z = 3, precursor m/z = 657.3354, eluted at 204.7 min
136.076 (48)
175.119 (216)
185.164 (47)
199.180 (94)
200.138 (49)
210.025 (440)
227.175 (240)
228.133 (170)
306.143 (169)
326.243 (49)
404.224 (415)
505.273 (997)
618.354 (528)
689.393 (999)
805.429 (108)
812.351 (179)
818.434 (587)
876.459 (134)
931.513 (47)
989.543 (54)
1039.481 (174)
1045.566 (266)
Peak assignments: y1 175.119 | y4 404.224 | y5 505.273 | y6 618.354 | y7 689.393 | y8 818.434 | y9 931.513 | y10 1045.566 | b3 306.143 | b8 812.351 | b10 1039.481 | int. IN-CO 200.138 | int. IN 228.133 | immonium Y 136.076
Proposed sequence: TGFAYSNAINLEALTSAAR
Match probability: 99%
Modifications: none | Chemical formula: C86H136N24O29 | Calculated monoisotopic mass: 1968.9905 Da | Backbone bonds with an ion: 10 of 18 | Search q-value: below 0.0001 | Protein's organism: Pseudomonas putida | Measured neutral mass: 1968.984 Da

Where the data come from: Taxonomy: Pseudomonas putida KT2440. The sample: strain: PaW85 (KT2440 isogenic); material: whole cells; genotype: wild type; medium: M9 glucose + casamino acids; time: mid-log phase. Peptides were produced with trypsin as the protease. Data were collected on LTQ Orbitrap XL.